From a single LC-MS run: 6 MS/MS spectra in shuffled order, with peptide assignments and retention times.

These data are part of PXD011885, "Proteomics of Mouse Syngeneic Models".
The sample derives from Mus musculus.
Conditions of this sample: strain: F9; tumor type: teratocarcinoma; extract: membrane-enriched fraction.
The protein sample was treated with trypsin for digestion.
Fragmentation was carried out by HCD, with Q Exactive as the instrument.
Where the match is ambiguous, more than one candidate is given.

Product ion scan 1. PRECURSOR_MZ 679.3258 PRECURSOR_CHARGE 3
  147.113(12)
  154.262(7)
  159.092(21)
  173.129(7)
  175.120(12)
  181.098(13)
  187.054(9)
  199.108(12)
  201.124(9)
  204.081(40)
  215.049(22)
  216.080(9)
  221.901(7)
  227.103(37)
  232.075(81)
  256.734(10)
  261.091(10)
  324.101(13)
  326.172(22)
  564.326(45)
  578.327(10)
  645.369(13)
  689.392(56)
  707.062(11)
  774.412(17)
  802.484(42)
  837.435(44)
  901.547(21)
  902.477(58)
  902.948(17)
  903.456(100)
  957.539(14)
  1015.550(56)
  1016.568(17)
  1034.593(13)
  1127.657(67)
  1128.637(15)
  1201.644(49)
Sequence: AC(cam)MEETLWLQENIRDK
Estimated probability: 99%
Competing matches: none close
Assigned peaks:
  147.113(12) <y1>
  154.262(7) <none>
  159.092(21) <imm. W>
  173.129(7) <none>
  175.120(12) <none>
  181.098(13) <none>
  187.054(9) <none>
  199.108(12) <none>
  201.124(9) <none>
  204.081(40) <a2>
  215.049(22) <none>
  216.080(9) <none>
  221.901(7) <none>
  227.103(37) <none>
  232.075(81) <b2>
  256.734(10) <none>
  261.091(10) <int(ME)>
  324.101(13) <none>
  326.172(22) <none>
  564.326(45) <none>
  578.327(10) <none>
  645.369(13) <y5>
  689.392(56) <none>
  707.062(11) <none>
  774.412(17) <y6>
  802.484(42) <none>
  837.435(44) <y13^2>
  901.547(21) <none>
  902.477(58) <y7>
  902.948(17) <y14^2>
  903.456(100) <none>
  957.539(14) <none>
  1015.550(56) <y8>
  1016.568(17) <none>
  1034.593(13) <none>
  1127.657(67) <none>
  1128.637(15) <none>
  1201.644(49) <y9>
Retention time: 89.9 min

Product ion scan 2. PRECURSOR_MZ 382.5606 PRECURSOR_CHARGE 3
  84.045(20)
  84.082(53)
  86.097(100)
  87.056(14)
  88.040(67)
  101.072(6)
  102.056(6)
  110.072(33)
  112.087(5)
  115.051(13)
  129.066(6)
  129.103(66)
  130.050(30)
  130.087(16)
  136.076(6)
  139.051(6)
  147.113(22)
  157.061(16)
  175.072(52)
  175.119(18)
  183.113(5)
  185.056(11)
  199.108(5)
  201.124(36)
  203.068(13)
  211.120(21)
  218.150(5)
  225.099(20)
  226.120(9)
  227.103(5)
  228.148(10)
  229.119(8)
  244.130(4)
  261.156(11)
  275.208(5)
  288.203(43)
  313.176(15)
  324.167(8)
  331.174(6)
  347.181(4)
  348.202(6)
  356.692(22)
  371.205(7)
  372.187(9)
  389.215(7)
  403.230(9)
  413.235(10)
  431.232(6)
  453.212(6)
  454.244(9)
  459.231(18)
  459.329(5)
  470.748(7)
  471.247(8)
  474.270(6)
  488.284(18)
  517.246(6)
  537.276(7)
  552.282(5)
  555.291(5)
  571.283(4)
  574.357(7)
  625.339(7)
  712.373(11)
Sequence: RSSQLDALKK
Estimated probability: 99%
Competing matches: none close
Assigned peaks:
  84.045(20) <imm. Q-NH3>
  84.082(53) <imm. K-NH3>
  86.097(100) <imm. L/I>
  87.056(14) <none>
  88.040(67) <imm. D>
  101.072(6) <imm. Q>
  102.056(6) <none>
  110.072(33) <none>
  112.087(5) <imm. R-NH3>
  115.051(13) <none>
  129.066(6) <none>
  129.103(66) <y1-H2O>
  130.050(30) <none>
  130.087(16) <y1-NH3>
  136.076(6) <none>
  139.051(6) <none>
  147.113(22) <y1>
  157.061(16) <none>
  175.072(52) <none>
  175.119(18) <none>
  183.113(5) <none>
  185.056(11) <none>
  199.108(5) <none>
  201.124(36) <none>
  203.068(13) <none>
  211.120(21) <none>
  218.150(5) <none>
  225.099(20) <none>
  226.120(9) <none>
  227.103(5) <none>
  228.148(10) <none>
  229.119(8) <none>
  244.130(4) <none>
  261.156(11) <none>
  275.208(5) <y2>
  288.203(43) <none>
  313.176(15) <none>
  324.167(8) <none>
  331.174(6) <b3>
  347.181(4) <none>
  348.202(6) <none>
  356.692(22) <none>
  371.205(7) <none>
  372.187(9) <none>
  389.215(7) <none>
  403.230(9) <none>
  413.235(10) <none>
  431.232(6) <none>
  453.212(6) <none>
  454.244(9) <none>
  459.231(18) <b4>
  459.329(5) <y4>
  470.748(7) <none>
  471.247(8) <none>
  474.270(6) <none>
  488.284(18) <none>
  517.246(6) <none>
  537.276(7) <none>
  552.282(5) <none>
  555.291(5) <b5-NH3>
  571.283(4) <none>
  574.357(7) <y5>
  625.339(7) <none>
  712.373(11) <none>
Likely co-fragmented peptide: DSDLSHVQNK, 3+, precursor 381.52. Ions: 203.07 [b2], 261.16 [y2], 389.22 [y3], 488.28 [y4], 625.34 [y5], 712.37 [y6]
Retention time: 28.9 min

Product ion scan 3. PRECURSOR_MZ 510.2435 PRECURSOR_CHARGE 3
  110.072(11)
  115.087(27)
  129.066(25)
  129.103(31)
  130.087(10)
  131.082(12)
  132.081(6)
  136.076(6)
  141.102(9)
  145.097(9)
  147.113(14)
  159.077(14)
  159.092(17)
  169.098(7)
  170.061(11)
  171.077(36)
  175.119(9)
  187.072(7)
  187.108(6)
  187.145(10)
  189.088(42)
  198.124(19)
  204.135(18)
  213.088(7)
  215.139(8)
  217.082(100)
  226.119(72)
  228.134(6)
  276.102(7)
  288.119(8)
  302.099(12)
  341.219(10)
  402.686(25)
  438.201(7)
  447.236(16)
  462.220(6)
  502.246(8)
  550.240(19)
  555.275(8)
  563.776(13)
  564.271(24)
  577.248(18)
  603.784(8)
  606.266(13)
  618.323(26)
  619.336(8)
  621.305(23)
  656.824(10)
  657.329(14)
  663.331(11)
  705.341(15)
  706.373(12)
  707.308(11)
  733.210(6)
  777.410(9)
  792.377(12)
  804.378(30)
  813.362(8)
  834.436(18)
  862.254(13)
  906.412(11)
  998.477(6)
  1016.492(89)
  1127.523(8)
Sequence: TDAPQPDVKDEEGK
Estimated probability: 99%
Competing matches: none close
Assigned peaks:
  110.072(11) <none>
  115.087(27) <none>
  129.066(25) <none>
  129.103(31) <y1-H2O>
  130.087(10) <y1-NH3>
  131.082(12) <none>
  132.081(6) <none>
  136.076(6) <none>
  141.102(9) <none>
  145.097(9) <none>
  147.113(14) <y1>
  159.077(14) <none>
  159.092(17) <none>
  169.098(7) <none>
  170.061(11) <none>
  171.077(36) <none>
  175.119(9) <none>
  187.072(7) <none>
  187.108(6) <y2-NH3>
  187.145(10) <none>
  189.088(42) <a2>
  198.124(19) <none>
  204.135(18) <y2>
  213.088(7) <none>
  215.139(8) <none>
  217.082(100) <b2>
  226.119(72) <none>
  228.134(6) <none>
  276.102(7) <none>
  288.119(8) <b3>
  302.099(12) <none>
  341.219(10) <none>
  402.686(25) <none>
  438.201(7) <int(PQPD)>
  447.236(16) <none>
  462.220(6) <y4>
  502.246(8) <none>
  550.240(19) <none>
  555.275(8) <int(PDVKD)>
  563.776(13) <y10-H2O^2>
  564.271(24) <y10-NH3^2>
  577.248(18) <y5>
  603.784(8) <none>
  606.266(13) <none>
  618.323(26) <none>
  619.336(8) <none>
  621.305(23) <y11^2>
  656.824(10) <y12^2>
  657.329(14) <y12^2 isotope>
  663.331(11) <none>
  705.341(15) <y6>
  706.373(12) <none>
  707.308(11) <none>
  733.210(6) <none>
  777.410(9) <none>
  792.377(12) <none>
  804.378(30) <none>
  813.362(8) <none>
  834.436(18) <none>
  862.254(13) <none>
  906.412(11) <none>
  998.477(6) <y9-H2O>
  1016.492(89) <y9>
  1127.523(8) <y10-NH3>
Retention time: 37.5 min

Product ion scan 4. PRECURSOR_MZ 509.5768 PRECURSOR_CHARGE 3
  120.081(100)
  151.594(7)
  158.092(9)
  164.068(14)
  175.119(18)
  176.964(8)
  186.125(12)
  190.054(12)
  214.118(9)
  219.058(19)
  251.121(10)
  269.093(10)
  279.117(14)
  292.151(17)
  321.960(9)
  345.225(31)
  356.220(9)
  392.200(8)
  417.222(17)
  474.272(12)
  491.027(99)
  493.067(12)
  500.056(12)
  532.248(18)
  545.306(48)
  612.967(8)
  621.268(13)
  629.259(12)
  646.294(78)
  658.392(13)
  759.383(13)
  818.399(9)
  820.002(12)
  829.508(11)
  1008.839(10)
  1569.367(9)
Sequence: MFLNDFLNDQNR
Estimated probability: 99%
Competing matches: none close
Assigned peaks:
  120.081(100) <imm. F>
  151.594(7) <none>
  158.092(9) <y1-NH3>
  164.068(14) <none>
  175.119(18) <y1>
  176.964(8) <none>
  186.125(12) <none>
  190.054(12) <none>
  214.118(9) <none>
  219.058(19) <none>
  251.121(10) <a2>
  269.093(10) <none>
  279.117(14) <b2>
  292.151(17) <none>
  321.960(9) <none>
  345.225(31) <none>
  356.220(9) <none>
  392.200(8) <b3>
  417.222(17) <y3>
  474.272(12) <none>
  491.027(99) <none>
  493.067(12) <none>
  500.056(12) <none>
  532.248(18) <y4>
  545.306(48) <none>
  612.967(8) <none>
  621.268(13) <b5>
  629.259(12) <y5-NH3>
  646.294(78) <y5>
  658.392(13) <none>
  759.383(13) <y6>
  818.399(9) <none>
  820.002(12) <none>
  829.508(11) <none>
  1008.839(10) <none>
  1569.367(9) <none>
Retention time: 108.2 min

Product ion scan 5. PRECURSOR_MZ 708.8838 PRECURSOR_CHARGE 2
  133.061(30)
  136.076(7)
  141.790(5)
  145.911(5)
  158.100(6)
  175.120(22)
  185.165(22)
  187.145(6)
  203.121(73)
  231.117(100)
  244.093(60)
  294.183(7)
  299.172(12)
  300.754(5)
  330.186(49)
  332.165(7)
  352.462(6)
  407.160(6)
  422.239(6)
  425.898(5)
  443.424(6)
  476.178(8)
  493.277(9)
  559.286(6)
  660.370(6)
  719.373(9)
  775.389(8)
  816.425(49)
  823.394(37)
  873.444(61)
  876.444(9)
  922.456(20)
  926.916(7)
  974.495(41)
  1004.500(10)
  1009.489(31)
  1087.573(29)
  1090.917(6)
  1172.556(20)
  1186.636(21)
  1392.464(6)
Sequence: MVVITGPPEAQFK
Estimated probability: 99%
Competing matches: none close
Assigned peaks:
  133.061(30) <none>
  136.076(7) <none>
  141.790(5) <none>
  145.911(5) <none>
  158.100(6) <none>
  175.120(22) <none>
  185.165(22) <none>
  187.145(6) <none>
  203.121(73) <a2>
  231.117(100) <b2>
  244.093(60) <none>
  294.183(7) <y2>
  299.172(12) <none>
  300.754(5) <none>
  330.186(49) <b3>
  332.165(7) <none>
  352.462(6) <none>
  407.160(6) <none>
  422.239(6) <y3>
  425.898(5) <none>
  443.424(6) <none>
  476.178(8) <none>
  493.277(9) <y4>
  559.286(6) <none>
  660.370(6) <none>
  719.373(9) <y6>
  775.389(8) <none>
  816.425(49) <y7>
  823.394(37) <none>
  873.444(61) <y8>
  876.444(9) <none>
  922.456(20) <none>
  926.916(7) <none>
  974.495(41) <y9>
  1004.500(10) <none>
  1009.489(31) <none>
  1087.573(29) <y10>
  1090.917(6) <none>
  1172.556(20) <none>
  1186.636(21) <y11>
  1392.464(6) <none>
Retention time: 85.4 min

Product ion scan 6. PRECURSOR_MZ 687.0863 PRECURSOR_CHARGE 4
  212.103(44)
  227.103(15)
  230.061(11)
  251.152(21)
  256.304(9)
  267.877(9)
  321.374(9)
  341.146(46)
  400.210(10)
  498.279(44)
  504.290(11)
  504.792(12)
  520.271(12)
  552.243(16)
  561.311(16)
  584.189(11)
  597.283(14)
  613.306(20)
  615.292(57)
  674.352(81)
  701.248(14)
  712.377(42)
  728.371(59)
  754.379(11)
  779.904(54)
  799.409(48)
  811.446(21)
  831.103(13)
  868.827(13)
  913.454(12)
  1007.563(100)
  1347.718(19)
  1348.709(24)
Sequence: HIYSNLANC(cam)NPNPENPVVVDHSVR
Estimated probability: 99%
Competing matches: none close
Assigned peaks:
  212.103(44) <int(NP)>
  227.103(15) <int(PE)>
  230.061(11) <none>
  251.152(21) <b2>
  256.304(9) <none>
  267.877(9) <none>
  321.374(9) <none>
  341.146(46) <int(NPE)>
  400.210(10) <b7^2>
  498.279(44) <y4>
  504.290(11) <y9^2>
  504.792(12) <y9^2 isotope>
  520.271(12) <y14^3>
  552.243(16) <int(PNPEN)>
  561.311(16) <y10^2>
  584.189(11) <none>
  597.283(14) <b5-H2O>
  613.306(20) <y5>
  615.292(57) <b5>
  674.352(81) <y12^2>
  701.248(14) <none>
  712.377(42) <y6>
  728.371(59) <b6>
  754.379(11) <none>
  779.904(54) <y14^2>
  799.409(48) <b7>
  811.446(21) <y7>
  831.103(13) <none>
  868.827(13) <none>
  913.454(12) <b8>
  1007.563(100) <y9>
  1347.718(19) <y12>
  1348.709(24) <y12 isotope>
Retention time: 69.8 min